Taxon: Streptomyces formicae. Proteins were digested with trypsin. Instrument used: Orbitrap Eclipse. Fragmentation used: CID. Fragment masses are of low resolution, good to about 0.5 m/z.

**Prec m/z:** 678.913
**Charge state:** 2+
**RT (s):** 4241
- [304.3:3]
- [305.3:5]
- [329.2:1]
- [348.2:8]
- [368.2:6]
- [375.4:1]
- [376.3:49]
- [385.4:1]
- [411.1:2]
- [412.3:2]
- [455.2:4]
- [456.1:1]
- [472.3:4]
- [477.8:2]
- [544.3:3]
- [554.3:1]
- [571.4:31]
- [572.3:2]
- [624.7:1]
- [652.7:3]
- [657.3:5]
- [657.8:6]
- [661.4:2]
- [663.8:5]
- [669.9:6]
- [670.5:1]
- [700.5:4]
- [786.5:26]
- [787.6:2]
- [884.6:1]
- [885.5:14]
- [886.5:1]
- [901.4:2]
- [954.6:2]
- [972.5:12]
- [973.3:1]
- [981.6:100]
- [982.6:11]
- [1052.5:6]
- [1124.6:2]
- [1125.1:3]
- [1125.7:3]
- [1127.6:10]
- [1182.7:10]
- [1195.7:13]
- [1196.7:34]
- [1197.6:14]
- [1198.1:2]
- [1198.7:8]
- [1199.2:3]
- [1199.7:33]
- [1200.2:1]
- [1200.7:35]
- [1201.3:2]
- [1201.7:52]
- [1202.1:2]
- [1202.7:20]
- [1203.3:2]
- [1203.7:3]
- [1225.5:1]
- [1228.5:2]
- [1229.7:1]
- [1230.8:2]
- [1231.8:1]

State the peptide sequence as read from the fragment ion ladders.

With a charge of 2+, the precursor at m/z 678.913 amounts to 1355.811 Da as a neutral molecule.

y ions read from the C-terminal end; the starting point is water plus a proton (19.018):
y 472.3: +453.3 = unidentified residues
y 571.4: +99.1 = V
y 700.5: +129.1 = E
y 981.6: +281.1 = unidentified residues
Going from the last y ion to the whole peptide (MH+): 375.2 = A with the terminal +304.21

b series | from N-terminus | start H+ (1.007):
b1 376.3: +375.3 = A with the terminal +304.21
b3 544.3: +168.0 = tentatively A + P, order unknown
b4 657.3: +113.0 = L/I
b5 786.5: +129.2 = E
b6 885.5: +99.0 = V
b7 972.5: +87.0 = S
b9 1182.7: +210.2 = tentatively L/I + P, order unknown
Spacing between the final b ion and MH+ minus water: 156.1 = R

These steps get as far as (+304.21)-A[168.0]LEVS[210.2]R, leaving the gaps open. L = Leu or Ile.

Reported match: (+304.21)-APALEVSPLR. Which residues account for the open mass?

168.0 = PA (calculated 168.090)
210.2 = PL (calculated 210.137)
Its calculated mass is 1355.810 Da, and the precursor gives 1355.811.

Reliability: 0.99
Peak labels:
ion	m/z
y9+	981.6
b1+	376.3
y5+	571.4
b5+	786.5
b6+	885.5
b7+	972.5
y9+ isotope	982.6
b9+	1182.7
a1+	348.2
y3-NH3+	368.2
prec-H2O++	669.9
b4+	657.3
y4+	472.3
y6+	700.5
b3+	544.3
y5+ isotope	572.3
b7-H2O+	954.6
b5+ isotope	787.6
b6+ isotope	886.5
b7+ isotope	973.3